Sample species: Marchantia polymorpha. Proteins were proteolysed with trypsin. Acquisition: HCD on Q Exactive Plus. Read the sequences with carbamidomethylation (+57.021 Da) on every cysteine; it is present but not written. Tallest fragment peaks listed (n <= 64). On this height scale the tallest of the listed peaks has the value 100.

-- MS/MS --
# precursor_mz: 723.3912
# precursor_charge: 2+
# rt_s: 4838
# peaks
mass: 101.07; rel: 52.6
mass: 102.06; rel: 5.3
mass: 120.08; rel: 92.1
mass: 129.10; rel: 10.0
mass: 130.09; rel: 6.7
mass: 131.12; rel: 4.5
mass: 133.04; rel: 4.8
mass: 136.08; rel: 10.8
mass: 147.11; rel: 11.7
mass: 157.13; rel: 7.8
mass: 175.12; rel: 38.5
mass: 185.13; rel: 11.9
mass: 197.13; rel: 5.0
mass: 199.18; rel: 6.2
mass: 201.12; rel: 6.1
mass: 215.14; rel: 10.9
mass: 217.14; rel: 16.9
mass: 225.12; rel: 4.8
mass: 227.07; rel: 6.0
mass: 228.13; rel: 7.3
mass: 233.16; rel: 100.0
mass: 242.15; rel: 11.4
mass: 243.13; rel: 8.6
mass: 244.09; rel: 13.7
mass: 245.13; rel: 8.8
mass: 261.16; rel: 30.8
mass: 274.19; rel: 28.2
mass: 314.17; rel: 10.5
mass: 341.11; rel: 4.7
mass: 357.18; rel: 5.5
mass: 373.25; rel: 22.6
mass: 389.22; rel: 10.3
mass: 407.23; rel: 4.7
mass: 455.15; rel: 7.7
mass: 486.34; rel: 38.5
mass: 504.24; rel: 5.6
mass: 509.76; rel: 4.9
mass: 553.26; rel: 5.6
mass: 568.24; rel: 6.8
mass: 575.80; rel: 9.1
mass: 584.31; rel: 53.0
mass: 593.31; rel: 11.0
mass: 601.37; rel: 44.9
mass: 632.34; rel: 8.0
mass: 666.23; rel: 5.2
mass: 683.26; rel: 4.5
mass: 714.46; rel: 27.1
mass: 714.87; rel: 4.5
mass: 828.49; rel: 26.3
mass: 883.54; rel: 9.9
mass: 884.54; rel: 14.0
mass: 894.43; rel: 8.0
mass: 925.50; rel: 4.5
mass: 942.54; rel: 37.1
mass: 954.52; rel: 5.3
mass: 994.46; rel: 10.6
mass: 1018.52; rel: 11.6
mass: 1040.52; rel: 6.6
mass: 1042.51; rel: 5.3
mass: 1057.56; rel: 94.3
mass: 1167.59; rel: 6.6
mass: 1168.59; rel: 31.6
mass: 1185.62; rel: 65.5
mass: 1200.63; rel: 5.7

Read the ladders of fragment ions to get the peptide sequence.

Since the precursor at m/z 723.3912 has charge 2+, its neutral mass is 1444.768 Da.

y fragments, read from the C-terminus, starting with one water and one proton (19.018):
y1 175.12: +156.10 = R
y2 274.19: +99.07 = V
y3 373.25: +99.06 = V
y4 486.34: +113.09 = L/I
y5 601.37: +115.03 = D
y6 714.46: +113.09 = L/I
y7 828.49: +114.03 = N
y8 942.54: +114.05 = N
y9 1057.56: +115.02 = D
y10 1185.62: +128.06 = Q
Intact peptide (MH+) less the final y ion: 260.16 = a gap, perhaps F + L/I

With a proton (1.007) as the starting point, the b ladder from the N-terminus reads:
b2 261.16: +260.15 = a gap, perhaps F + L/I
b3 389.22: +128.06 = Q
b4 504.24: +115.02 = D

Sequence with mass gaps: [260.15]QDNNLDLVVR. Mass does not tell L from I, so L stands for either.

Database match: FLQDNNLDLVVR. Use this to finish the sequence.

260.15 Da is FL, whose residues add up to 260.152.
Its calculated mass is 1444.767 Da, and the precursor gives 1444.768.

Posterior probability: 0.99
Peak annotations: y1 at 175.12, y2 at 274.19, y3 at 373.25, y4 at 486.34, y5 at 601.37, y6 at 714.46, y7 at 828.49, y8 at 942.54, y9 at 1057.56, y10 at 1185.62, y10++ at 593.31, b2 at 261.16, b3 at 389.22, b4 at 504.24, y10-NH3 at 1168.59, y10-H2O++ at 584.31, a2 at 233.16, internal-NL at 228.13, internal-LQ at 242.15, internal-QD at 244.09, internal-LQD at 357.18, imm(Q) at 101.07, imm(F) at 120.08